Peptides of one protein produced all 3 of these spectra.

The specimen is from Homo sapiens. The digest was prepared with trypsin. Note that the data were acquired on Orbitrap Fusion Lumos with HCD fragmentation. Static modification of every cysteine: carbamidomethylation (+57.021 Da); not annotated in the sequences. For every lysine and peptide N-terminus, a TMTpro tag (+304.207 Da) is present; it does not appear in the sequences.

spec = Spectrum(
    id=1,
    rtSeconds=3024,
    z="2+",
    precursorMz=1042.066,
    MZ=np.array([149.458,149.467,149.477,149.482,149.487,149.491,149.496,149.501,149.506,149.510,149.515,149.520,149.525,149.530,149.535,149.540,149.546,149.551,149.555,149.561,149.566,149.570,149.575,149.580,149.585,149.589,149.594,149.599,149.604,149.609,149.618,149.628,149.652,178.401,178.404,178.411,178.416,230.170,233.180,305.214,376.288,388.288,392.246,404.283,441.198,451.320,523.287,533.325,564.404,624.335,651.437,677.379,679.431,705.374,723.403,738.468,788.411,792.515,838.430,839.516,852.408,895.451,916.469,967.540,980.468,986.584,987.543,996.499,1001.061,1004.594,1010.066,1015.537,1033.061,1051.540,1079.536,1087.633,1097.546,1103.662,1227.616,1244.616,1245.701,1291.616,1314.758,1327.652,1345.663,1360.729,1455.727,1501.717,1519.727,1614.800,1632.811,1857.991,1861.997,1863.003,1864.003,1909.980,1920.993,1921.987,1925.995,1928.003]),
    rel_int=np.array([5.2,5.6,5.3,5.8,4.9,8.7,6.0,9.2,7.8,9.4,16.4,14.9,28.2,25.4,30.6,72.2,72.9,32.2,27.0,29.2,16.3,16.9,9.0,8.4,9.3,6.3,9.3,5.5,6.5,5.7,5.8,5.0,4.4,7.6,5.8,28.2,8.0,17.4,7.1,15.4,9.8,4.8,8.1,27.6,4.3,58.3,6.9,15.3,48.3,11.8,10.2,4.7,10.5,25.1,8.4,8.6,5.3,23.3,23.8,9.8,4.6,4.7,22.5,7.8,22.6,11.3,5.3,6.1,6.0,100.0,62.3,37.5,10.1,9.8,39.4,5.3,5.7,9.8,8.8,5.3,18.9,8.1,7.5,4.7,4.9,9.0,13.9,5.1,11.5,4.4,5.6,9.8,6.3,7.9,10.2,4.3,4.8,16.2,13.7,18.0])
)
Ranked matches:
* VEGDM[Oxidation]QVPDLDIK [very high, 99%]
Explained peaks: {"whole tag": 305.214, "a1": 376.288, "b1": 404.283, "internal-PDLD": 441.198, "y1": 451.320, "b2": 533.325, "y2": 564.404, "a4": 677.379, "y3": 679.431, "b4": 705.374, "b5-CH4SO": 788.411, "y4": 792.515, "b5": 852.408, "b6-CH4SO": 916.469, "b6": 980.468, "y6-H2O": 986.584, "y6": 1004.594, "parent-CH4SO(2+)": 1010.066, "b7-CH4SO": 1015.537, "parent-H2O(2+)": 1033.061, "a7": 1051.540, "b7": 1079.536, "y7": 1103.662, "b9-CH4SO": 1227.616, "b9": 1291.616, "y9-CH4SO": 1314.758, "b11-CH4SO": 1455.727, "b11-H2O": 1501.717, "b11": 1519.727, "b12-H2O": 1614.800, "b12": 1632.811}

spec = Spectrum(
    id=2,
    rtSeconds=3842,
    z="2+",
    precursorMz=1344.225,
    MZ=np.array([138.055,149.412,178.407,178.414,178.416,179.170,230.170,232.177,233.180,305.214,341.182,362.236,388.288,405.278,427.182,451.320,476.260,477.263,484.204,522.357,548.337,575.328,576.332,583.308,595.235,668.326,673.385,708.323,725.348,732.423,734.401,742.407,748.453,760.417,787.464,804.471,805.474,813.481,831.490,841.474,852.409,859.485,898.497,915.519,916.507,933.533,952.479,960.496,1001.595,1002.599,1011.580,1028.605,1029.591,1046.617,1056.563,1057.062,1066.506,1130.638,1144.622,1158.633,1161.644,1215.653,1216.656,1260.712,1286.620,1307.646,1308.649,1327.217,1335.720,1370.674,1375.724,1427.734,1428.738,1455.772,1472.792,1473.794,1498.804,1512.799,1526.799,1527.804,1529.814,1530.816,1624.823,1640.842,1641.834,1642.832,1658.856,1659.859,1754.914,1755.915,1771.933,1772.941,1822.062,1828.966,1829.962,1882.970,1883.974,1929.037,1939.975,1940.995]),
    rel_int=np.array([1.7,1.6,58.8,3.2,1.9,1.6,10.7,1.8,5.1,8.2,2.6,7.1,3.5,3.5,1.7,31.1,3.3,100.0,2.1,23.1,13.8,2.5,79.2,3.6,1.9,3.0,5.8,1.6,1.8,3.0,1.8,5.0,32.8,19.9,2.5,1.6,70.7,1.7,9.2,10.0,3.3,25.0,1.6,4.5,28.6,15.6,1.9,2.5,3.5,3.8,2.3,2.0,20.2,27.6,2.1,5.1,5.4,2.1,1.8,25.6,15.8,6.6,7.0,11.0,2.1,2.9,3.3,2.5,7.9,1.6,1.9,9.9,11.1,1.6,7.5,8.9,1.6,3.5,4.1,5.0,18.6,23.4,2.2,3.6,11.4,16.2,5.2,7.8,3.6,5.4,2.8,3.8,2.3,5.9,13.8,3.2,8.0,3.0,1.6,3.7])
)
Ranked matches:
* GDVPSVGLEGPDVDLQGPEAK [very high, 99%]
Explained peaks: {"whole tag": 305.214, "internal-PSVG": 341.182, "b1": 362.236, "internal-PDVD": 427.182, "y1": 451.320, "b2": 477.263, "y2": 522.357, "a3": 548.337, "b3": 576.332, "internal-PSVGLE": 583.308, "internal-PDVDLQ": 668.326, "b4": 673.385, "a5": 732.423, "b5-H2O": 742.407, "y4": 748.453, "b5": 760.417, "y5-H2O": 787.464, "y5": 805.474, "a6": 831.490, "b6-H2O": 841.474, "b6": 859.485, "b7-H2O": 898.497, "y6-H2O": 915.519, "b7": 916.507, "y6": 933.533, "a8": 1001.595, "a8 13C": 1002.599, "b8-H2O": 1011.580, "y7-H2O": 1028.605, "b8": 1029.591, "y7": 1046.617, "y18(2+)": 1056.563, "y18(2+) 13C": 1057.062, "a9": 1130.638, "y8-NH3": 1144.622, "b9": 1158.633, "y8": 1161.644, "b10": 1215.653, "b10 13C": 1216.656, "y9": 1260.712, "parent-NH3(2+)": 1335.720, "b12": 1427.734, "b12 13C": 1428.738, "y11-NH3": 1455.772, "y11": 1472.792, "y11 13C": 1473.794, "a13": 1498.804, "y12-NH3": 1512.799, "b13": 1526.799, "b13 13C": 1527.804, "y12": 1529.814, "y12 13C": 1530.816, "y13-H2O": 1640.842, "b14": 1641.834, "b14 13C": 1642.832, "y13": 1658.856, "y13 13C": 1659.859, "b15": 1754.914, "b15 13C": 1755.915, "y14": 1771.933, "y14 13C": 1772.941, "y15": 1828.966, "b16": 1882.970}

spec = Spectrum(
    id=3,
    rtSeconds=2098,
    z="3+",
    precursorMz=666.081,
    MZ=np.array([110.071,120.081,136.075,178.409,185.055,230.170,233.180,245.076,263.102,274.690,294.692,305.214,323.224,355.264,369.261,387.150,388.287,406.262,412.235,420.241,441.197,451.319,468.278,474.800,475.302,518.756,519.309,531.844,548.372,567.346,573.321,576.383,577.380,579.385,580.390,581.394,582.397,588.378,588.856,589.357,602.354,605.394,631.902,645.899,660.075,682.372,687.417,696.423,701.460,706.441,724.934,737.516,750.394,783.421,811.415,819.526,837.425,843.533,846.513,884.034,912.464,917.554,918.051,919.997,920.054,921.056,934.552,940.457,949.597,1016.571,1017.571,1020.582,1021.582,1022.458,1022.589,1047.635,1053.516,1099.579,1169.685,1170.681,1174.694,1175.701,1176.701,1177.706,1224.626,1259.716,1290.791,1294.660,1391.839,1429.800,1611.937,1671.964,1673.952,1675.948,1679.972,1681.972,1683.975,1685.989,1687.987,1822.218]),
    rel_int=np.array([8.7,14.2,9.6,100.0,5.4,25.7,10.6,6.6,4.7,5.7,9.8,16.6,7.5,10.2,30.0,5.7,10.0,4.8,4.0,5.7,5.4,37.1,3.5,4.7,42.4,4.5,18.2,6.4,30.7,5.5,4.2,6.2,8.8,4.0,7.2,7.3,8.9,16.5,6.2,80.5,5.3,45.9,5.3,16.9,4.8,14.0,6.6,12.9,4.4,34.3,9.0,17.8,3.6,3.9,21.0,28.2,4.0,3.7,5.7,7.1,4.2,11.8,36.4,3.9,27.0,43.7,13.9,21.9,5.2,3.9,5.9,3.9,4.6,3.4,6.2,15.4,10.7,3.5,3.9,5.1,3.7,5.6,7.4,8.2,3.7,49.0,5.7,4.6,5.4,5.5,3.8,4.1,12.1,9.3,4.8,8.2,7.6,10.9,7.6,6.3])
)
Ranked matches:
* KPDIDITGPK [very high, 99%]
Explained peaks: {"y2(2+)": 274.690, "whole tag": 305.214, "b1(2+)": 369.261, "internal-PDID": 441.197, "y1": 451.319, "b3(2+)": 475.302, "b4(2+)": 531.844, "y2": 548.372, "y8-NH3(2+)": 573.321, "b5(2+)": 589.357, "y3": 605.394, "b6(2+)": 645.899, "parent-H2O(3+)": 660.075, "b7-H2O(2+)": 687.417, "b7(2+)": 696.423, "y4": 706.441, "b8(2+)": 724.934, "b1": 737.516, "y5": 819.526, "y6": 934.552, "b3": 949.597, "y7": 1047.635, "b5": 1177.706, "y9": 1259.716, "b6": 1290.791, "b7": 1391.839}

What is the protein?
Neuroblast differentiation-associated protein AHNAK (AHNAK, Q09666).